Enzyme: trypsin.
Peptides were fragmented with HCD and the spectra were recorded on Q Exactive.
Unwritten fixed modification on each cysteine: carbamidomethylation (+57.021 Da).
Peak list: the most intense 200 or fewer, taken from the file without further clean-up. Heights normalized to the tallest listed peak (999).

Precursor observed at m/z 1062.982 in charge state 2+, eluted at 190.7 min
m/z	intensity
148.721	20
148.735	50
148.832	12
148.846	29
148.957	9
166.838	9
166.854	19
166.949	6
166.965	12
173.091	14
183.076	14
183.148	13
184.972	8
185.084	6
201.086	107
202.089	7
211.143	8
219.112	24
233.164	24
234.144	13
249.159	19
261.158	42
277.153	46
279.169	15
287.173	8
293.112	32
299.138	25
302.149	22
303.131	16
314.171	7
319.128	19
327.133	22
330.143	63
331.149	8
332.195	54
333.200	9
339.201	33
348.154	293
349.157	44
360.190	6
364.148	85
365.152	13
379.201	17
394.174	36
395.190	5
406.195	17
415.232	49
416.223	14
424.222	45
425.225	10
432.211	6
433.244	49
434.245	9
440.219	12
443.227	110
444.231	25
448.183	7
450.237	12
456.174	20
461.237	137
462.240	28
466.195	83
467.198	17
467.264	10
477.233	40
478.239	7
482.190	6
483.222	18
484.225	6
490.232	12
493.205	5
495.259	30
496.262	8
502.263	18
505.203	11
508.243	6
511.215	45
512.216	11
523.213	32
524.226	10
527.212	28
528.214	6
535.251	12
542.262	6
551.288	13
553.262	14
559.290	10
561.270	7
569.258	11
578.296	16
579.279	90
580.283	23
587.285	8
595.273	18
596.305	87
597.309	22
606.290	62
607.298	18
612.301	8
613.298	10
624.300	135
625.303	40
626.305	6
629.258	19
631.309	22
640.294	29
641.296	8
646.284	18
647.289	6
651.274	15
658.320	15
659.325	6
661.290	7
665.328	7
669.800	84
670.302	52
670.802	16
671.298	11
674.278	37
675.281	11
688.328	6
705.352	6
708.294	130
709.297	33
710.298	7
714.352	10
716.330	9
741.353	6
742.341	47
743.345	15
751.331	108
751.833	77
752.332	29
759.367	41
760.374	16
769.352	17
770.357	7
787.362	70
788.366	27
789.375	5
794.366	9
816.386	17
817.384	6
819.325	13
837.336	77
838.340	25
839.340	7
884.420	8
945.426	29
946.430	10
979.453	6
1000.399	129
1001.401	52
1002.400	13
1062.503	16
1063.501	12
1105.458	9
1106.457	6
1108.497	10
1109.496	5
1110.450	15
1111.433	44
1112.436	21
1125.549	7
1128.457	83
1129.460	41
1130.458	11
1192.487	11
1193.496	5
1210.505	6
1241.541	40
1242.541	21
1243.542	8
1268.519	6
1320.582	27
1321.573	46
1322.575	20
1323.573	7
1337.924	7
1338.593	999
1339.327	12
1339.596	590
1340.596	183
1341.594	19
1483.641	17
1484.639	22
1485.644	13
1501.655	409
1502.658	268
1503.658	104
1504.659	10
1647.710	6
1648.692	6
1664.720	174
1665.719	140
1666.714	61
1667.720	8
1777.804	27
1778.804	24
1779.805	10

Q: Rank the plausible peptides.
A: EAFLYYPIQYEGQECSK
ID confidence: near certain, 99%

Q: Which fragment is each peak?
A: 234.144 [y2]; 394.174 [y3]; 523.213 [y4]; 651.274 [y5]; 708.294 [y6]; 837.336 [y7]; 1000.399 [y8]; 1128.457 [y9]; 1241.541 [y10]; 1338.593 [y11]; 669.800 [y11²⁺]; 1501.655 [y12]; 751.331 [y12²⁺]; 1664.720 [y13]; 1777.804 [y14]; 201.086 [b2]; 348.154 [b3]; 461.237 [b4]; 624.300 [b5]; 787.362 [b6]; 884.420 [b7]; 1125.549 [b9]; 505.203 [y4-H2O]; 819.325 [y7-H2O]; 1110.450 [y9-H2O]; 1111.433 [y9-NH3]; 1320.582 [y11-H2O]; 1321.573 [y11-NH3]; 661.290 [y11-NH3²⁺]; 1483.641 [y12-H2O]; 1484.639 [y12-NH3]; 183.076 [b2-H2O]; 330.143 [b3-H2O]; 443.227 [b4-H2O]; 606.290 [b5-H2O]; 769.352 [b6-H2O]; 173.091 [a2]; 433.244 [a4]; 596.305 [a5]; 759.367 [a6]; 183.148 [internal-PI-CO]; 211.143 [internal-PI]; 219.112 [internal-AF]; 233.164 [internal-FL-CO]; 249.159 [internal-LY-CO]; 261.158 [internal-FL]; 277.153 [internal-LY]; 293.112 [internal-YE]; 299.138 [internal-YY-CO]; 327.133 [internal-YY]; 332.195 [internal-AFL]; 339.201 [internal-PIQ]; 424.222 [internal-FLY]; 440.219 [internal-LYY]; 495.259 [internal-AFLY]; 502.263 [internal-YPIQ]; 587.285 [internal-FLYY]; 631.309 [internal-PIQYE]; 688.328 [internal-PIQYEG]; 202.089 [b2 M+1]; 331.149 [b3-H2O M+1]; 333.200 [internal-AFL M+1]; 349.157 [b3 M+1]; 425.225 [internal-FLY M+1]; 434.245 [a4 M+1]; 444.231 [b4-H2O M+1]; 462.240 [b4 M+1]; 496.262 [internal-AFLY M+1]; 597.309 [a5 M+1]; 607.298 [b5-H2O M+1]; 625.303 [b5 M+1]; 626.305 [b5 M+2]; 670.302 [y11²⁺ M+1]; 670.802 [y11²⁺ M+2]; 709.297 [y6 M+1]; 710.298 [y6 M+2]; 751.833 [y12²⁺ M+1]; 752.332 [y12²⁺ M+2]; 760.374 [a6 M+1]; 770.357 [b6-H2O M+1]; 788.366 [b6 M+1]; 789.375 [b6 M+2]; 838.340 [y7 M+1]; 839.340 [y7 M+2]; 1001.401 [y8 M+1]; 1002.400 [y8 M+2]; 1112.436 [y9-NH3 M+1]; 1129.460 [y9 M+1]; 1130.458 [y9 M+2]; 1242.541 [y10 M+1]; 1243.542 [y10 M+2]; 1322.575 [y11-NH3 M+1]; 1323.573 [y11-NH3 M+2]; 1339.596 [y11 M+1]; 1340.596 [y11 M+2]; 1341.594 [y11 M+3]; 1485.644 [y12-NH3 M+1]; 1502.658 [y12 M+1]; 1503.658 [y12 M+2]; 1504.659 [y12 M+3]; 1665.719 [y13 M+1]; 1666.714 [y13 M+2]; 1667.720 [y13 M+3]; 1778.804 [y14 M+1]; 1779.805 [y14 M+2]

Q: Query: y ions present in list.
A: y2, y3, y4, y5, y6, y7, y8, y9, y10, y11, y12, y13 and y14.

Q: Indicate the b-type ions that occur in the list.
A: b2, b3, b4, b5, b6, b7 and b9.

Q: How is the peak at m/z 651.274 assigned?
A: That's y5 at m/z 651.274, in other words the last 5 residues (QECSK), charge 1+.

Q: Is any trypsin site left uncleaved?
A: None present.